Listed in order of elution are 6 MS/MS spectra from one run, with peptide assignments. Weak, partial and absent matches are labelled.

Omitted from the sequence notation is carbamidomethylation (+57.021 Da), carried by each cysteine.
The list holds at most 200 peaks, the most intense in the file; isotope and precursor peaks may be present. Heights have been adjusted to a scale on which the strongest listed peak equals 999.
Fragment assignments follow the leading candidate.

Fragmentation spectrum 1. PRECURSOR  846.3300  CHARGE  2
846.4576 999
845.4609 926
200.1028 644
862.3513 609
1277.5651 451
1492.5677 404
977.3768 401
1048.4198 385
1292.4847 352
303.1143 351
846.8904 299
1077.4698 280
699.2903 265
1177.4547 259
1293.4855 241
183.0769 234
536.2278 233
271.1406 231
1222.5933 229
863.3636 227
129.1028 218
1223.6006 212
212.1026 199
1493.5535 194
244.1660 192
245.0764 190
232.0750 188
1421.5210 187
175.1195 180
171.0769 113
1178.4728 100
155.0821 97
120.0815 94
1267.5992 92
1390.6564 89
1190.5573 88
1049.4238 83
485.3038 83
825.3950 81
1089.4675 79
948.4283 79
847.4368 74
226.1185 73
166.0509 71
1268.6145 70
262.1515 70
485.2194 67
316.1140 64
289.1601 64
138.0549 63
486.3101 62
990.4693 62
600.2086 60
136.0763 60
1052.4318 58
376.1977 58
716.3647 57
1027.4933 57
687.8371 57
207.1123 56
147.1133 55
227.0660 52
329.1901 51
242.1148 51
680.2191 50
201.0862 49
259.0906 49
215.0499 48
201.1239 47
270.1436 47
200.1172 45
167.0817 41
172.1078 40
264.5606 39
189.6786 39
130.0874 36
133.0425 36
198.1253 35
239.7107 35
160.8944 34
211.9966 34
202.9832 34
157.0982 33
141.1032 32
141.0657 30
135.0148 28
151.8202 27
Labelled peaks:
175.1195 → y1 +R
262.1515 → y2 +S
376.1977 → y3 +N
536.2278 → y4 +C
699.2903 → y5 +Y
862.3513 → y6 +Y
977.3768 → y7 +D
1048.4198 → y8 +A
1177.4547 → y9 +E
1292.4847 → y10 +D
1421.5210 → y11 +E
1492.5677 → y12 +A
200.1028 → b2 +AQ
271.1406 → b3 +A
183.0769 → b2-NH3
172.1078 → a2
201.0862 → internal-AE
227.0660 → internal-ED-H2O
245.0764 → internal-ED
316.1140 → internal-AED
133.0425 → imm(C(cam))
136.0763 → imm(Y)
1049.4238 → y8 iso1
1293.4855 → y10 iso1
Candidate: AQAEDEADYYCNSR (fairly high, 90%)
Precursor mass error: -4.4 ppm
Cleavages seen: 12 of 13
Protein's organism: Homo sapiens
Neutral mass: 1690.645 Da

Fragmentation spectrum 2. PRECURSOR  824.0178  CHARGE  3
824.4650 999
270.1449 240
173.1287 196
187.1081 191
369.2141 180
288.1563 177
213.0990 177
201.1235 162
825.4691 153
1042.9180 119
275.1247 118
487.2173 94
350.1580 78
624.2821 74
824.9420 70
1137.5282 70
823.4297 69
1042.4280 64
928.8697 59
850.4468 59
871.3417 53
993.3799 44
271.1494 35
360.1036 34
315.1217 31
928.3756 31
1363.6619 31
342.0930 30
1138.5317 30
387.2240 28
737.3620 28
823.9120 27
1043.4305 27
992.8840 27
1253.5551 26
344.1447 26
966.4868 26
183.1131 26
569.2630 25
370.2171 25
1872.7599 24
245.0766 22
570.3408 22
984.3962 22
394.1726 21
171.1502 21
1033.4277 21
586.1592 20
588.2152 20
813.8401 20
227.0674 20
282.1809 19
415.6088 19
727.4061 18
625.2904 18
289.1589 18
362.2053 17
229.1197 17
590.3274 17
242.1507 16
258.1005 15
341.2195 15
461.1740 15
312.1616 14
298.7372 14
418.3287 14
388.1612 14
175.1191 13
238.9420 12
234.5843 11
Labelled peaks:
213.0990 → y2 +HG
350.1580 → y3 +H
487.2173 → y4 +H
624.2821 → y5 +H
737.3620 → y6 +L
850.4468 → y7 +L
1137.5282 → y10 +GDD
569.2630 → y10 2+
992.8840 → y17 2+
1042.4280 → y18 2+ +V
187.1081 → b2 +SV
288.1563 → b3 +T
387.2240 → b4 +V
270.1449 → b3-H2O
369.2141 → b4-H2O
173.1287 → internal-VT-CO
183.1131 → internal-VT-H2O
201.1235 → internal-VT
227.0674 → internal-ED-H2O
229.1197 → internal-VE
245.0766 → internal-ED
275.1247 → internal-HH
342.0930 → internal-EDD-H2O
344.1447 → internal-VED
360.1036 → internal-EDD
271.1494 → b3-H2O iso1
289.1589 → b3 iso1
370.2171 → b4-H2O iso1
625.2904 → y5 iso1
993.3799 → y17 2+ iso1
1138.5317 → y10 iso1
Candidate: SVTVVEDDEDEDGDDLLHHHHG (high, 99%)
Precursor mass error: -0.0 ppm
Cleavages seen: 11 of 21
Protein's organism: Homo sapiens
Neutral mass: 2469.032 Da

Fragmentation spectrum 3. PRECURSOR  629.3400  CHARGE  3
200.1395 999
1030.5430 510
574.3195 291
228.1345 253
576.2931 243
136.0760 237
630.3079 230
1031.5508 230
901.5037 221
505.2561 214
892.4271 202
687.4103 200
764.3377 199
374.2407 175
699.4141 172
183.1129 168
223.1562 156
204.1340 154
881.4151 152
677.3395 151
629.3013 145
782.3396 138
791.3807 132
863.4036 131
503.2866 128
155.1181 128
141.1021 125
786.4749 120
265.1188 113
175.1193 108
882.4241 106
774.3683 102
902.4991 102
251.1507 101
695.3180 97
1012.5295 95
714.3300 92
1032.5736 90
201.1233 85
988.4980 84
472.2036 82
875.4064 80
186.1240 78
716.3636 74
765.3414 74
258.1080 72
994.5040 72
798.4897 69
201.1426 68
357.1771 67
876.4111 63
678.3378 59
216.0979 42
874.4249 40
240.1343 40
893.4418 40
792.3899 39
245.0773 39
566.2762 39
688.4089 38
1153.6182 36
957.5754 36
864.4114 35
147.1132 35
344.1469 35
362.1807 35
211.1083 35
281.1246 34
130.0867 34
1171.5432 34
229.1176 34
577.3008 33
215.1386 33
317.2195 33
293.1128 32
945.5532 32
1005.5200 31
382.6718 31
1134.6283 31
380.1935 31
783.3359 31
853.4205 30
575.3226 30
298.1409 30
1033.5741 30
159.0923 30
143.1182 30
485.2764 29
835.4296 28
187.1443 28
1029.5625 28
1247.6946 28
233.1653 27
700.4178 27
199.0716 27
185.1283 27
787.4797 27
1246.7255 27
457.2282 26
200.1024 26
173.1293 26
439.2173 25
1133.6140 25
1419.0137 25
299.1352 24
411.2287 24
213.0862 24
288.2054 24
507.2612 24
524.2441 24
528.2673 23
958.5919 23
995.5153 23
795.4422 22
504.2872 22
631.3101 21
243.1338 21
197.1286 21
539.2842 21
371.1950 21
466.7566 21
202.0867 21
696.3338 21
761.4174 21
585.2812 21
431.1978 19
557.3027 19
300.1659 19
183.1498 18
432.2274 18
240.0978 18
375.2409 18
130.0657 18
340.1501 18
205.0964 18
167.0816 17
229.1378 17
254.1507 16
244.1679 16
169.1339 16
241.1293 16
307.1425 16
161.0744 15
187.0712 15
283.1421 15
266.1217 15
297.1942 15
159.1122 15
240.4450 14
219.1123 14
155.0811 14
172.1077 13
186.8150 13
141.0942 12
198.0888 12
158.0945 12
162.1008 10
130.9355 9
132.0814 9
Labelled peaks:
147.1132 → y1 +K
204.1340 → y2 +G
317.2195 → y3 +I
159.1122 → y3 2+
374.2407 → y4 +G
503.2866 → y5 +Q[Deamidated]
574.3195 → y6 +A
687.4103 → y7 +I
786.4749 → y8 +V
901.5037 → y9 +D
1030.5430 → y10 +E
130.0867 → y1-NH3
186.1240 → y2-H2O
557.3027 → y6-NH3
1012.5295 → y10-H2O
507.2612 → y10-NH3 2+
199.0716 → b2-H2O
228.1345 → internal-GIG
258.1080 → internal-AQ[Deamidated]G
300.1659 → internal-NGK
344.1469 → internal-EDV
357.1771 → internal-ELN
371.1950 → internal-IAQ[Deamidated]G
457.2282 → internal-IEDV
472.2036 → internal-NIED
485.2764 → internal-KNIE
229.1378 → internal-GIG iso1
375.2409 → y4 iso1
504.2872 → y5 iso1
575.3226 → y6 iso1
688.4089 → y7 iso1
787.4797 → y8 iso1
902.4991 → y9 iso1
1031.5508 → y10 iso1
Candidate: SELNGKNIEDVIAQ[Deamidated]GIGK (fairly high, 90%)
Precursor mass error: +10.0 ppm
Cleavages seen: 10 of 17
Protein's organism: Homo sapiens
Neutral mass: 1884.998 Da

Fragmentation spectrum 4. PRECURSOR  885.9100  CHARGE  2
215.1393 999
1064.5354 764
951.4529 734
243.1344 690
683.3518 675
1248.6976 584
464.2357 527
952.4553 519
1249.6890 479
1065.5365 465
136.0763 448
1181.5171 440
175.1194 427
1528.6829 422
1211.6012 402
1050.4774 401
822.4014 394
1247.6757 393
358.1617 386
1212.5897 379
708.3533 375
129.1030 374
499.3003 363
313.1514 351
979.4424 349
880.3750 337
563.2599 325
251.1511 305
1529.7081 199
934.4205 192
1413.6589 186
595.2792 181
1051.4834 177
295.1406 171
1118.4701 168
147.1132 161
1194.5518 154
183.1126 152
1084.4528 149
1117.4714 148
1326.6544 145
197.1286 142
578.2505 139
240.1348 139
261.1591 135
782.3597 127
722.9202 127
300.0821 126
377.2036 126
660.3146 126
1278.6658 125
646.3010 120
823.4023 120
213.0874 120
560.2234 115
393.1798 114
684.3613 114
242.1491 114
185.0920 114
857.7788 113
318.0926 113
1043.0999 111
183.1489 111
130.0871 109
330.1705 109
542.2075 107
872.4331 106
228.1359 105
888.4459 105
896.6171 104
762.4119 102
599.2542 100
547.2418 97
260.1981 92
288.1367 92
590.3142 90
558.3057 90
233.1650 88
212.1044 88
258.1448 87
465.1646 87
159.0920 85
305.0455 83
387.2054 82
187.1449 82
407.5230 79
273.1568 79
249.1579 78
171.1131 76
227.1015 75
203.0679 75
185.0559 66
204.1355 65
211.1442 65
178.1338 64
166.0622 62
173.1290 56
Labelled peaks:
147.1132 → y1 +K
377.2036 → y3 +TE
464.2357 → y4 +S
595.2792 → y5 +M
708.3533 → y6 +L
822.4014 → y7 +N
951.4529 → y8 +E
1064.5354 → y9 +L
1211.6012 → y10 +F
1413.6589 → y12 +SD
1528.6829 → y13 +D
243.1344 → b2 +LE
358.1617 → b3 +D
560.2234 → b5 +SD
129.1030 → y1-H2O
130.0871 → y1-NH3
258.1448 → y2-H2O
578.2505 → y5-NH3
934.4205 → y8-NH3
542.2075 → b5-H2O
215.1393 → a2
330.1705 → a3
300.0821 → internal-DSD-H2O
318.0926 → internal-DSD
465.1646 → internal-DSDF
823.4023 → y7 iso1
952.4553 → y8 iso1
1065.5365 → y9 iso1
Candidate: LEDSDFLENLMSTEK (high, 99%)
Precursor mass error: +1.4 ppm
Cleavages seen: 11 of 14
Protein's organism: Homo sapiens
Neutral mass: 1769.805 Da

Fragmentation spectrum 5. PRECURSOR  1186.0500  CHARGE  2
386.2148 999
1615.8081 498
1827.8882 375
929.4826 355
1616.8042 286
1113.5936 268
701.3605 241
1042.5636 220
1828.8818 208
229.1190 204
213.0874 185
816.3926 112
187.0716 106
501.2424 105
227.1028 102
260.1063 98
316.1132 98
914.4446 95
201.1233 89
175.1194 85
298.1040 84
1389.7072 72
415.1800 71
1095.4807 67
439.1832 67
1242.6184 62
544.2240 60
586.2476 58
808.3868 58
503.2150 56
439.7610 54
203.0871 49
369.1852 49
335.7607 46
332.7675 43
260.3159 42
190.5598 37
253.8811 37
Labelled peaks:
175.1194 → y1 +R
386.2148 → y3 +PN
501.2424 → y4 +D
701.3605 → y6 +TV
816.3926 → y7 +D
929.4826 → y8 +L
1042.5636 → y9 +I
1113.5936 → y10 +A
1242.6184 → y11 +E
1389.7072 → y12 +F
1615.8081 → y14 +PE
808.3868 → y14 2+
1827.8882 → y16 +PD
914.4446 → y16 2+
229.1190 → b2 +VE
415.1800 → b4 +EG
544.2240 → b5 +E
369.1852 → y3-NH3
201.1233 → a2
187.0716 → internal-EG
213.0874 → internal-PD
227.1028 → internal-EP
298.1040 → internal-EEG-H2O
316.1132 → internal-EEG
439.1832 → internal-EPDP
503.2150 → internal-PEFE
1616.8042 → y14 iso1
1828.8818 → y16 iso1
Candidate: VEEGEPDPEFEAILDTVDPNR (high, 99%)
Precursor mass error: -0.4 ppm
Cleavages seen: 14 of 20
Protein's organism: Homo sapiens
Neutral mass: 2370.085 Da

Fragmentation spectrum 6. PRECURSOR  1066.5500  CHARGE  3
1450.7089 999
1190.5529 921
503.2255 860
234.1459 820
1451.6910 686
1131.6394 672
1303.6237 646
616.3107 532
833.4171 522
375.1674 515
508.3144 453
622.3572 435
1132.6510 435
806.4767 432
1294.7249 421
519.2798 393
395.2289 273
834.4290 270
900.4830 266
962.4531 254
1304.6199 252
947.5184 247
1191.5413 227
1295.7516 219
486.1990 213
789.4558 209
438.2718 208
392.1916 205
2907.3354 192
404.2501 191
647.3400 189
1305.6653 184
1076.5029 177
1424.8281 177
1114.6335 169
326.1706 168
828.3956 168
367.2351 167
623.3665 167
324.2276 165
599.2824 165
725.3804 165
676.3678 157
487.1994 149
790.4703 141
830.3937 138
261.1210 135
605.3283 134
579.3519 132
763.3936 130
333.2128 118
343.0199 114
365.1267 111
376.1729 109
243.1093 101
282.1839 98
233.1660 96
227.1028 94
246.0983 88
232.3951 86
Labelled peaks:
234.1459 → y2 +SK
333.2128 → y3 +V
404.2501 → y4 +A
519.2798 → y5 +D
647.3400 → y6 +Q
833.4171 → y7 +W
962.4531 → y8 +E
1076.5029 → y9 +N
1190.5529 → y10 +N
1303.6237 → y11 +I
1450.7089 → y12 +F
282.1839 → b3 +ALP
579.3519 → b6 +SPI
806.4767 → b8 +LN
1131.6394 → b11 +PDI
789.4558 → b8-NH3
1114.6335 → b11-NH3
243.1093 → internal-NQ
324.2276 → internal-PIL
326.1706 → internal-PDI
375.1674 → internal-PYN
395.2289 → internal-LPSP
438.2718 → internal-PILN
503.2255 → internal-PYNQ
508.3144 → internal-PSPIL
616.3107 → internal-PYNQL
622.3572 → internal-PSPILN
376.1729 → internal-PYN iso1
623.3665 → internal-PSPILN iso1
1132.6510 → b11 iso1
1304.6199 → y11 iso1
Candidate: ALPSPILNPDIPYNQLFINNEWQDAVSK as its M+1 isotope (medium, 80%); ALPSPILNPDIPYN[Deamidated]QLFINNEWQDAVSK (very low, 5%); another sequence or form (very low, 15%)
Deamidation and a 13C precursor both add about 1 Da.
Protein's organism: Homo sapiens
Neutral mass: 3196.628 Da (M+1 peak)

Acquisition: The sample derives from Homo sapiens. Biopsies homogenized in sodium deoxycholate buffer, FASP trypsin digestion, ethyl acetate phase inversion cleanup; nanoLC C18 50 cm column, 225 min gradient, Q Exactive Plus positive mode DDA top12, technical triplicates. The spectra were recorded with HCD fragmentation.